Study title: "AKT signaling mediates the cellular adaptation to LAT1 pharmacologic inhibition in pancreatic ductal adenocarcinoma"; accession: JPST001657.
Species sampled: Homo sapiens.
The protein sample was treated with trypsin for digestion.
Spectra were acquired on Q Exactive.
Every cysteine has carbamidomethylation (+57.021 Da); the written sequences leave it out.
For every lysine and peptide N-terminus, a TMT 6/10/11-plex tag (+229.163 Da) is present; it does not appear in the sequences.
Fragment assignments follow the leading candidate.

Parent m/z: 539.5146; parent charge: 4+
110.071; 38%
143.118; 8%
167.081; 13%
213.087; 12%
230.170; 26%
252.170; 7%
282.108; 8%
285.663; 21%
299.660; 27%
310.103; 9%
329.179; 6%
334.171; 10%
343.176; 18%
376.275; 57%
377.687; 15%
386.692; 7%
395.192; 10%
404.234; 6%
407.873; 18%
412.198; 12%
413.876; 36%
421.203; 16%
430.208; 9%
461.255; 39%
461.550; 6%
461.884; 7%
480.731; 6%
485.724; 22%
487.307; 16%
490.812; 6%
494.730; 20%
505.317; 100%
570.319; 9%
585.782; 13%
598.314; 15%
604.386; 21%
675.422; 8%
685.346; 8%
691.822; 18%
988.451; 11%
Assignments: 376.28 y1 | 505.32 y2 | 604.39 y3 | 675.42 y4 | 404.23 b2 | 461.26 b3 | 598.31 b4 | 299.66 b4^2 | 685.35 b5 | 343.18 b5^2 | 386.69 b6^2 | 430.21 b7^2 | 988.45 b8 | 494.73 b8^2 | 487.31 y2-H2O | 334.17 b5-H2O^2 | 377.69 b6-H2O^2 | 421.20 b7-H2O^2 | 485.72 b8-H2O^2 | 585.78 b10-H3PO4^2 | 691.82 b12-H3PO4^2 | 570.32 a4 | 213.09 PD internal | 110.07 imm H | 230.17 intact tag
Top candidate: SSGHSSSELS(ph)PDAVEK (good, 95%)
Formula: C81[13C]8H146N21[15N]2O36P
Error: +2.1 ppm
Matched intensity: 76%
Bonds covered: 11 of 15
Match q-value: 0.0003
Protein: Serine/arginine repetitive matrix protein 2 (SRRM2, Q9UQ35)
Species: Homo sapiens
Observed mass: 2154.029 Da
Order not fixed by the main ion series: S1-S2, L9-D12